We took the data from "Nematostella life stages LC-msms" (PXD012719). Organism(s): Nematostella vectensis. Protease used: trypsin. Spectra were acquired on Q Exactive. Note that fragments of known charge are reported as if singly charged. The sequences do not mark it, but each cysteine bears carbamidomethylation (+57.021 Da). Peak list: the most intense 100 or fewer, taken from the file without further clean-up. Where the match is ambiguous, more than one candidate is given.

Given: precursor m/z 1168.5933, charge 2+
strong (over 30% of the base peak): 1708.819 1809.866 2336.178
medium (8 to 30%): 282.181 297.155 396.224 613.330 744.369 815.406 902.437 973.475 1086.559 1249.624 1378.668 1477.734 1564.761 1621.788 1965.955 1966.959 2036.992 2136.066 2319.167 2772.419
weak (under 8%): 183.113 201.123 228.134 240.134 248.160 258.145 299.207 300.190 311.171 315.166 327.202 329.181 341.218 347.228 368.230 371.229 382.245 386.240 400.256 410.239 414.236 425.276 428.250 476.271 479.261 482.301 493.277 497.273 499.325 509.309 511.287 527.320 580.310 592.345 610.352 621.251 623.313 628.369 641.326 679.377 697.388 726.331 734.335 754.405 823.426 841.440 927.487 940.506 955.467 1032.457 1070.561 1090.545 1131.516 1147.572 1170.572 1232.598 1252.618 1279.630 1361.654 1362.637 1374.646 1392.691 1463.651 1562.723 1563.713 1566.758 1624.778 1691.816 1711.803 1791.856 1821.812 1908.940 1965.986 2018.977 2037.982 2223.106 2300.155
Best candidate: ISVAGVTSGSVEYLASAMHEVTK
Match probability: 99%
Formula: C101H166N26O35S; Calculated mass: 2335.1730 Da; Matched intensity: 75%; Cleavages seen: 21 of 22; From protein: Aspartate aminotransferase (NEMVEDRAFT_v1g86861, A7RMR5); Residues: 383-405; Species: Nematostella vectensis
Assignments: [(248.160, "y2"), (347.228, "y3"), (476.271, "y4"), (613.330, "y5"), (744.369, "y6"), (815.406, "y7"), (902.437, "y8"), (973.475, "y9"), (1086.559, "y10"), (1249.624, "y11"), (1378.668, "y12"), (1477.734, "y13"), (1564.761, "y14"), (1621.788, "y15"), (1708.819, "y16"), (1809.866, "y17"), (1908.940, "y18"), (1965.955, "y19"), (2036.992, "y20"), (2136.066, "y21"), (2223.106, "y22"), (201.123, "b2"), (300.190, "b3"), (371.229, "b4"), (428.250, "b5"), (527.320, "b6"), (628.369, "b7"), (955.467, "y9-H2O"), (1791.856, "y17-H2O"), (2018.977, "y20-H2O"), (183.113, "b2-H2O"), (282.181, "b3-H2O"), (410.239, "b5-H2O"), (509.309, "b6-H2O"), (610.352, "b7-H2O"), (697.388, "b8-H2O"), (754.405, "b9-H2O"), (841.440, "b10-H2O"), (940.506, "b11-H2O"), (400.256, "a5"), (499.325, "a6"), (2336.178, "prec"), (228.134, "internal VAG"), (240.134, "internal SVA-H2O"), (258.145, "internal SVA"), (315.166, "internal SVAG"), (327.202, "internal VAGV"), (329.181, "internal AGVT"), (1966.959, "y19+i"), (2037.982, "y20+i")]